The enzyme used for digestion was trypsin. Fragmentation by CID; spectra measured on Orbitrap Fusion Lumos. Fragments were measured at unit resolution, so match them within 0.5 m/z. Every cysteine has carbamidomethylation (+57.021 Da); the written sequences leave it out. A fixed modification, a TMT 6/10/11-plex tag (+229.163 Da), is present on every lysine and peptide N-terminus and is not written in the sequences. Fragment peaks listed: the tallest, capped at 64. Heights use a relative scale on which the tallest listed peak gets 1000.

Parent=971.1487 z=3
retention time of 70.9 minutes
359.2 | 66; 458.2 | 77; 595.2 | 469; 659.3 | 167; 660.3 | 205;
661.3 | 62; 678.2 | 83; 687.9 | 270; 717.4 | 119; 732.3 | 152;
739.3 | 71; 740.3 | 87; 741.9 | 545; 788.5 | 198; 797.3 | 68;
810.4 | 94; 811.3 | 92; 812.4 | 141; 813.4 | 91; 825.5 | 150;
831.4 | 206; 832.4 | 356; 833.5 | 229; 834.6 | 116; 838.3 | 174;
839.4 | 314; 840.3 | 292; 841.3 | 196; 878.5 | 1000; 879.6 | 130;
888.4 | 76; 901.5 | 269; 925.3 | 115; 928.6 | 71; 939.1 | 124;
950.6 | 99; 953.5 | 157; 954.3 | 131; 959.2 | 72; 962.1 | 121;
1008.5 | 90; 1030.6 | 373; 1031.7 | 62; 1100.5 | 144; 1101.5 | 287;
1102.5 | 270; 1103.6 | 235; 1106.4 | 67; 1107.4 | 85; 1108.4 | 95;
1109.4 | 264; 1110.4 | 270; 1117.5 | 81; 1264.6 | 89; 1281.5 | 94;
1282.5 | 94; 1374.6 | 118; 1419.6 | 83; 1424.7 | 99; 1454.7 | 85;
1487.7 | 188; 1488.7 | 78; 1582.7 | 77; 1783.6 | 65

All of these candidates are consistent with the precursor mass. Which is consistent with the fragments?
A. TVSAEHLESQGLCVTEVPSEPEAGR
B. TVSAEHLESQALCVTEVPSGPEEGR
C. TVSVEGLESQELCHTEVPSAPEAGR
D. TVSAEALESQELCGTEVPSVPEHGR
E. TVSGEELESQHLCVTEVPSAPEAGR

Answer: D, TVSAEALESQELCGTEVPSVPEHGR. b and y ions matched in the spectrum: 1 for A, 2 for B, 1 for C, 13 for D and 3 for E.

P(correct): 99%
Peak labels:
b5++	359.2
y5	595.2
b11++	687.9
b5	717.4
b6	788.5
y8	878.5
y8 iso1	879.6
b7	901.5
b16-H2O++	959.2
b17-H2O++	1008.5
b8	1030.6
b8 iso1	1031.7
b19-H2O++ or b9-NH3	1100.5
y10	1106.4
b19++	1109.4
b9	1117.5
y12	1264.6
b11	1374.6
y13	1424.7
b12	1487.7
b12 iso1	1488.7